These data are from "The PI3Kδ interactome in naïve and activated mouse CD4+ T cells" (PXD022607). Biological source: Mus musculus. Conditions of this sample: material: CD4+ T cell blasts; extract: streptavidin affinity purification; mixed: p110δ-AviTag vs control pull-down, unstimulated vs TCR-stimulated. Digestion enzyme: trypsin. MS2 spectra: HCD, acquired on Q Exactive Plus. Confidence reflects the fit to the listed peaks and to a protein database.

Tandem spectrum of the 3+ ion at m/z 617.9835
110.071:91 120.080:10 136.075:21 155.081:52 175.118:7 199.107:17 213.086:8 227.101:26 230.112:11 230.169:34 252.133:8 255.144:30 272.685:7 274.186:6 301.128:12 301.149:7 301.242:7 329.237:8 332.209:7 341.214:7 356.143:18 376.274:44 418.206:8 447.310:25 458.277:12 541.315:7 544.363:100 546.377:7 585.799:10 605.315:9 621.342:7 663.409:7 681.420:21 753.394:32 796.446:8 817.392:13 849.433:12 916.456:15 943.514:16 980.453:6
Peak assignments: [(110.071, "imm(H)"), (120.080, "imm(F)"), (155.081, "b2"), (199.107, "internal PE-CO"), (227.101, "internal PE"), (230.112, "internal TGA"), (230.169, "whole tag"), (252.133, "b3"), (272.685, "y3^2+"), (301.149, "internal TGAA"), (341.214, "y4^2+"), (356.143, "internal PEE"), (376.274, "y1"), (447.310, "y2"), (544.363, "y3"), (621.342, "y10^2+"), (663.409, "y4-H2O"), (681.420, "y4"), (796.446, "y5"), (849.433, "y14^2+"), (943.514, "y6")]
Ranking: {"GPPEETGAAVFDHPAK[+229.1629]": "near certain"}
PTMs: a TMT 6/10/11-plex tag on K16 | Theoretical neutral mass: 1850.9366 Da | Bonds covered: 9 of 15 | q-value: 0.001 | Source protein: Cyclin-T1 (Ccnt1, Q9QWV9) | Taxon: Mus musculus | Observed mass: 1850.929 Da